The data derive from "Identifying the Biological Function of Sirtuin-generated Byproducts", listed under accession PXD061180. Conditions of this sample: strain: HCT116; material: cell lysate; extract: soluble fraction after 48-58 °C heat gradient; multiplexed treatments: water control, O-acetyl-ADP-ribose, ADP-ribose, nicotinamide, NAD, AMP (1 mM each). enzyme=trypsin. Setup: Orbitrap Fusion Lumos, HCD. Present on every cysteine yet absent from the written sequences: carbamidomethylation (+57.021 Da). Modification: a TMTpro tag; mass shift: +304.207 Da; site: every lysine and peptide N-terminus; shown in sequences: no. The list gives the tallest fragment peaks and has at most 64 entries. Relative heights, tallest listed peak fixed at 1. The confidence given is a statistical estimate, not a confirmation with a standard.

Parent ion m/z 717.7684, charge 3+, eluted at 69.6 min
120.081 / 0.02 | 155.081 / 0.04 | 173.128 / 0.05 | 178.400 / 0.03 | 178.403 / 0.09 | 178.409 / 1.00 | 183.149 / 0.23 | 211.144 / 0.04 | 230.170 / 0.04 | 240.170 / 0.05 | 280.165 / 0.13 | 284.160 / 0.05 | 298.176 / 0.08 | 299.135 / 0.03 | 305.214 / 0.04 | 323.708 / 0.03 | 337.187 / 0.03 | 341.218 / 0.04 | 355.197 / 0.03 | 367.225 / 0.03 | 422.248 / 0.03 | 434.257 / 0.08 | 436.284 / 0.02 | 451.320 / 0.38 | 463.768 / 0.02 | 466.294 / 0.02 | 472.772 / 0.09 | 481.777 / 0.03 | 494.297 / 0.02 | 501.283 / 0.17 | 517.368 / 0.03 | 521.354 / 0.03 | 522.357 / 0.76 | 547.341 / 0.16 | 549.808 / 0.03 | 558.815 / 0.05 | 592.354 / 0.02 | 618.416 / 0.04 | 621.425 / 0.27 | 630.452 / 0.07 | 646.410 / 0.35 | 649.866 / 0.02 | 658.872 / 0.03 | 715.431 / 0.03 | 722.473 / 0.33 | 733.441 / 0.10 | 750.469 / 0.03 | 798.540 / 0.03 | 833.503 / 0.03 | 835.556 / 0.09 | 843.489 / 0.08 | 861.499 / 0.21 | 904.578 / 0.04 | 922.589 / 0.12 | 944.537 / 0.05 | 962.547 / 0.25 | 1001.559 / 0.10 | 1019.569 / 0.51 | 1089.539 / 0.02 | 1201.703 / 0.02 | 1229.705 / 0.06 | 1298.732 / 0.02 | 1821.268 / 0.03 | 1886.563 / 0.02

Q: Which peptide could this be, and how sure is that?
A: {"EIVSQTGPISLTVAK": "very strong"}

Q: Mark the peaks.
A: internal-GP (155.081), internal-PI-CO (183.149), internal-PI (211.144), internal-PIS-H2O (280.165), internal-PIS (298.176), cleaved tag (305.214), internal-GPIS (355.197), b1 (434.257), y1 (451.320), y2 (522.357), b2 (547.341), a3 (618.416), y3 (621.425), b3 (646.410), b4-H2O (715.431), y4 (722.473), b4 (733.441), a5 (833.503), y5 (835.556), b5-H2O (843.489), b5 (861.499), y6-H2O (904.578), y6 (922.589), b6-H2O (944.537), b6 (962.547), b7-H2O (1001.559), b7 (1019.569), a9 (1201.703), b9 (1229.705), b10-H2O (1298.732)

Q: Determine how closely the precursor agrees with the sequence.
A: The m/z calculates to 717.7675, so the error is +1.2 ppm.